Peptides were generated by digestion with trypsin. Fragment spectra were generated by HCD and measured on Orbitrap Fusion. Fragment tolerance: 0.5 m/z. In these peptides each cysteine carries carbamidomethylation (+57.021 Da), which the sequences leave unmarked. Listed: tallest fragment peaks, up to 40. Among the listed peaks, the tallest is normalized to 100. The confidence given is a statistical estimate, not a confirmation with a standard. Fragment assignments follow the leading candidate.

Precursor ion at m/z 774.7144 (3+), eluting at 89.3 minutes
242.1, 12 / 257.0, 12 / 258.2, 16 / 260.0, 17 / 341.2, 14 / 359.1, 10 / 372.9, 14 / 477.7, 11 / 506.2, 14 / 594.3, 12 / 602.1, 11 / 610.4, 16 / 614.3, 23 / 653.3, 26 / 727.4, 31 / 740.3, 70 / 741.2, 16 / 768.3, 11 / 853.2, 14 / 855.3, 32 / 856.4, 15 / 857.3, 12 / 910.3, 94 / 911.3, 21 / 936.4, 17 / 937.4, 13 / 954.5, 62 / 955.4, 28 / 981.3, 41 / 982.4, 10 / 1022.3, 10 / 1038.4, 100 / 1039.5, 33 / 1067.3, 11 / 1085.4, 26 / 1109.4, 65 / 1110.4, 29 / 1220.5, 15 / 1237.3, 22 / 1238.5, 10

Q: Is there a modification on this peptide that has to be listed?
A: No, none to report.

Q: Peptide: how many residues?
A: Peptide length = 23 residues.

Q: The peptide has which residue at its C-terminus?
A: Residue: lysine (K).

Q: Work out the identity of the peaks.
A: y4 = 506.2; y5 +F = 653.3; y6 +S = 740.3; y7 +L = 853.2; y8 +G = 910.3; y9 +A = 981.3; y10 +G = 1038.4; y11 +A = 1109.4; y12 +Q = 1237.3; b3 +LGS = 258.2; b7 = 614.3; b8 +I = 727.4; b9 +Q = 855.3; b10 +V = 954.5; b10(2+) = 477.7; b11 +M = 1085.4; y12-17 = 1220.5; y12-18(2+) = 610.4; b10-18 = 936.4; y6 isotope = 741.2; b9 isotope = 856.4; y8 isotope = 911.3; b10 isotope = 955.4; y9 isotope = 982.4; y10 isotope = 1039.5; y11 isotope = 1110.4; y12 isotope = 1238.5

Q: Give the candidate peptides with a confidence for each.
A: LGSVAGEIQVMQAGAGLSFDEDK
ID confidence: very strong, 99%

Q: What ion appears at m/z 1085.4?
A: mz=1085.4; ion=b11; description=the first 11 residues (LGSVAGEIQVM), charge 1+